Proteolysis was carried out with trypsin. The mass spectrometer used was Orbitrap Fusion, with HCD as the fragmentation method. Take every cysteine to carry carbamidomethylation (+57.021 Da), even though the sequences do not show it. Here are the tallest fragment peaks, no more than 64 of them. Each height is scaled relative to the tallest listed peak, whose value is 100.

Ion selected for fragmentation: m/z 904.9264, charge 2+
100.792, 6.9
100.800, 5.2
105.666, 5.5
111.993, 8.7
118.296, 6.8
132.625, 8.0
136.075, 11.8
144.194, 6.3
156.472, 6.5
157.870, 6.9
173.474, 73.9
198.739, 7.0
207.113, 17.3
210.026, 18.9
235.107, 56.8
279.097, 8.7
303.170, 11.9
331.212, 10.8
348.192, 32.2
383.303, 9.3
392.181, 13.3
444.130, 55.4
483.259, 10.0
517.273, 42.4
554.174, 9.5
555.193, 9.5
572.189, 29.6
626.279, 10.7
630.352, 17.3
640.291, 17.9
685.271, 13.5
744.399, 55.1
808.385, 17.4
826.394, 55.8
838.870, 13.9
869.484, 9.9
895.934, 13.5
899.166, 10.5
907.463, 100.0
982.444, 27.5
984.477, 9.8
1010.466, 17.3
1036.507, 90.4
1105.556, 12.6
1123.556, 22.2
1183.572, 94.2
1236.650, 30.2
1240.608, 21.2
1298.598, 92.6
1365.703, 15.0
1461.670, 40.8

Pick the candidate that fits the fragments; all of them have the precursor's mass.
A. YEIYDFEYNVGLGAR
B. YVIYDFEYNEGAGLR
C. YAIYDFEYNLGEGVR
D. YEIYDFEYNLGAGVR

Chosen: C (YAIYDFEYNLGEGVR).

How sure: very high, 99%
Identified fragments: y8 907.463; y10 1183.572; y11 1298.598; y9 1036.507; b2 235.107; y7 744.399; y5 517.273; y12 1461.670; b3 348.192; a2 207.113; y6 630.352; int IYD 392.181; imm(Y) 136.075; y3 331.212; b5 626.279; int YD 279.097